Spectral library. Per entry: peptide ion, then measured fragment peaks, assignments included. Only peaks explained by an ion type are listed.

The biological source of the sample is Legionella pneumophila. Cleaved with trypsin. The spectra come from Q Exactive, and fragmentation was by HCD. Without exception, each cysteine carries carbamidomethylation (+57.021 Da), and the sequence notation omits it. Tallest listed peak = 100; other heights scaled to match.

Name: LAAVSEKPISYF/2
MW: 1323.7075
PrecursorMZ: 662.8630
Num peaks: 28
120.0811 67 immonium F
136.0758 93 immonium Y
143.1180 42 internal-AV-CO
157.1337 48 a2
166.0864 49 y1
171.1129 13 internal-AV
173.1287 34 internal-IS-CO
183.1494 15 internal-PI-CO
185.1286 100 b2
201.1235 16 internal-IS
211.1443 16 internal-PI
223.1078 22 internal-SY-CO
242.1500 9 internal-AAV
251.1025 17 internal-SY
256.1656 90 b3
258.1446 7 internal-EK
298.1762 13 internal-PIS
329.1497 16 y2
345.1773 11 internal-SEK
461.2398 9 internal-PISY
626.3184 37 y5
754.4145 10 y6
909.5410 7 b9
970.4891 42 y8
978.5616 9 b10-H2O
996.5742 9 b10
1069.5573 12 y9
1140.5957 9 y10
How sure: 99%

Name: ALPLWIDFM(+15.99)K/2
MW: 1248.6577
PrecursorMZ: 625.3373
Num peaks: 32
120.0810 37 immonium F
129.1024 8 y1-H2O
130.0864 3 y1-NH3
147.1129 8 y1
157.1336 49 a2
159.0917 20 immonium W
183.1493 100 internal-LP-CO
185.1285 13 b2
211.1441 55 internal-LP
272.1758 4 internal-LW-CO
282.1813 10 b3
294.1479 8 y2
295.1117 3 internal-FM(+15.99)
300.1707 6 internal-LW
377.2185 4 y3-CH4SO
397.2234 16 internal-PLW
415.1979 3 internal-WID
441.2166 19 y3
492.2454 10 y4-CH4SO
501.2763 10 y8-CH4SO 2+
510.3077 4 internal-LPLW
533.2754 23 y8 2+
556.2437 21 y4
605.3292 10 y5-CH4SO
669.3279 27 y5
772.4023 3 internal-PLWIDF
791.4087 40 y6-CH4SO
855.4071 78 y6
904.4930 10 y7-CH4SO
968.4914 22 y7
1001.5460 17 y8-CH4SO
1065.5449 16 y8
How sure: 99%

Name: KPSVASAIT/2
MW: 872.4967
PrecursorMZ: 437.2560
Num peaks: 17
102.0555 18 y1-H2O
120.0658 90 y1
215.1392 6 y2-H2O
226.1550 6 b2
230.1136 8 internal-ASA
233.1496 9 y2
284.1606 5 internal-PSV
483.2930 5 b5
513.2669 6 internal-PSVASA
552.3138 14 b6-H2O
570.3252 9 b6
613.3671 7 a7
623.3512 14 b7-H2O
641.3621 100 b7
726.4517 8 a8
736.4359 5 b8-H2O
754.4460 33 b8
How sure: 99%

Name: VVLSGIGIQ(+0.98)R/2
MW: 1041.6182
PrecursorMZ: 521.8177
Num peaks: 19
143.1180 7 internal-GI-CO
158.0924 4 y1-NH3
171.1129 7 internal-GI
171.1493 87 a2
173.1285 13 internal-LS-CO
175.1190 13 y1
185.1649 6 internal-VL-CO
199.1442 55 b2
201.1235 15 internal-LS
213.1598 4 internal-VL
240.1342 4 internal-LSG-H2O
258.1449 15 internal-LSG
312.2281 5 b3
474.2674 18 y4
587.3513 5 y5
644.3730 26 y6
731.4052 58 y7
844.4891 100 y8
943.5574 6 y9
How sure: 95%

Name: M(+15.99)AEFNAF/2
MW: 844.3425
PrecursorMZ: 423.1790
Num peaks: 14
102.0555 4 immonium E
104.0533 4 immonium M
120.0811 100 immonium F
155.0815 4 b2-CH4SO
166.0864 68 y1
191.0853 3 a2
219.0798 19 b2
237.1233 6 y2
284.1241 4 b3-CH4SO
348.1226 21 b3
495.1918 8 b4
609.2336 5 b5
616.2731 5 b6-CH4SO
680.2711 4 b6
How sure: 98%

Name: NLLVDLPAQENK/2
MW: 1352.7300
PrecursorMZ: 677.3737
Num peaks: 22
101.0714 8 immonium Q
129.1024 20 y1-H2O
130.0864 9 y1-NH3
147.1129 12 y1
200.1395 100 a2
201.1235 18 internal-DL-CO
228.1344 70 b2
229.1184 16 internal-DL
282.1813 8 internal-LPA
297.1558 11 internal-PAQ
313.2233 10 a3
328.1868 10 internal-LVD
341.2184 73 b3
372.1876 7 y3-H2O
426.1981 11 internal-PAQE
518.2571 8 y4
669.3189 7 y6-NH3
686.3473 77 y6
799.4315 30 y7
914.4584 53 y8
1013.5271 50 y9
1126.6106 29 y10
How sure: 99%